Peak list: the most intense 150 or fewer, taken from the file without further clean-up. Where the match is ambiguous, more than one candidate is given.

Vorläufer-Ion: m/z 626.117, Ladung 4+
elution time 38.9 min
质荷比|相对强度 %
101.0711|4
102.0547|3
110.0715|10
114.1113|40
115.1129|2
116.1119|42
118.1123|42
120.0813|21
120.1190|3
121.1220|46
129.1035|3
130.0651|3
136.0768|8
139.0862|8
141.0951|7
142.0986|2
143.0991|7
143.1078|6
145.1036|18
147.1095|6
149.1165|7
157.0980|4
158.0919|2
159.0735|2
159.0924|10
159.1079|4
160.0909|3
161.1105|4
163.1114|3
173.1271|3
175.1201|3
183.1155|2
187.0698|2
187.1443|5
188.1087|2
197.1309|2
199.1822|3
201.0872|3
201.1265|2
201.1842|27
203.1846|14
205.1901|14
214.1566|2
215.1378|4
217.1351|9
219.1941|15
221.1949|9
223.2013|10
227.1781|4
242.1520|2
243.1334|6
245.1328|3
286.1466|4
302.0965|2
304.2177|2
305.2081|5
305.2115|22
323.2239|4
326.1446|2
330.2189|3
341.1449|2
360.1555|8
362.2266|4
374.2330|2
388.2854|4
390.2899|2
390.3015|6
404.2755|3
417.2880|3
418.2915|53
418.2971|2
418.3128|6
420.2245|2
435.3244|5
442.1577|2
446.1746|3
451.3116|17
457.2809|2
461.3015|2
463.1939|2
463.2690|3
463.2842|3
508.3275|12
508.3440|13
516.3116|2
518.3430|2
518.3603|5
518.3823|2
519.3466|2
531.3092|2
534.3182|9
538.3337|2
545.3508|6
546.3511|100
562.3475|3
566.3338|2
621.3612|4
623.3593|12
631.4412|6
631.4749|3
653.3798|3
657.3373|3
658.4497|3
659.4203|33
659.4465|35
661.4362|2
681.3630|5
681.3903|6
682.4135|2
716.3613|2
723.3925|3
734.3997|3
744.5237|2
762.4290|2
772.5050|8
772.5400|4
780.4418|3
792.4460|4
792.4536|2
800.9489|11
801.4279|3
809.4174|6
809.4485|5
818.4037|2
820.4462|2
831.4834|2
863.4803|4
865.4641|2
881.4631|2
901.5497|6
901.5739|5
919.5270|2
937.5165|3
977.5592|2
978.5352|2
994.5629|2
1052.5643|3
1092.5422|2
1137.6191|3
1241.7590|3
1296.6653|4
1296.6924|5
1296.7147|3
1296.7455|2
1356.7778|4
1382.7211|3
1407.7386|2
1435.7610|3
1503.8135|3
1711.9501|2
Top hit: [+304.2054]-LQLLEPFDK[+304.2054]WDGK[+304.2054]
Confidence in the match: almost certain
Other contenders: none close
Modified residues: an iTRAQ 8-plex tag on the N-terminus, an iTRAQ 8-plex tag on K9 and an iTRAQ 8-plex tag on K13 | Theoretical neutral mass: 2500.4458 Da | Bond coverage: 12 of 12 | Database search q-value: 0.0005 | Protein match: Aconitate hydratase, mitochondrial (ACO2, A0ABI8ADN6) | Location: 572-584 | Neutral mass: 2500.439 Da | Order not fixed by the main ion series: none
Assigned peaks: 546.3511 -> b2, 418.2915 -> b1, 121.1220 -> tag reporter, 118.1123 -> tag reporter, 116.1119 -> tag reporter, 114.1113 -> tag reporter, 659.4465 -> b3, 305.2115 -> tag ion, 451.3116 -> y1, 508.3440 -> y2, 623.3593 -> y3, 800.9489 -> y8++, 159.0924 -> Imm-W, 360.1555 -> int PFD, 631.4412 -> a3, 390.3015 -> a1, 809.4485 -> y4, 901.5739 -> b5, 518.3603 -> a2, 101.0711 -> Imm-Q, 792.4460 -> y8-NH3++, 1356.7778 -> y6, 1241.7590 -> y5, 1503.8135 -> y7, 102.0547 -> Imm-E, 120.1190 -> tag reporter, 865.4641 -> y9++, 792.4536 -> int PFDK[+304.2054], 978.5352 -> y11++, 115.1129 -> tag reporter, 1711.9501 -> y9-H2O

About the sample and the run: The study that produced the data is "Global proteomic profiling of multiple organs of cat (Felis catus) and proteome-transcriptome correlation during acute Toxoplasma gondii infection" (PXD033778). The sample was prepared from Felis catus. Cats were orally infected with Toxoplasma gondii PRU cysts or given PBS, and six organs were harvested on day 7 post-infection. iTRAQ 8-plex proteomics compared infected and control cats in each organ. The sample: time: 7 days post-infection. Protease: trypsin. Spectra were acquired on TripleTOF 5600.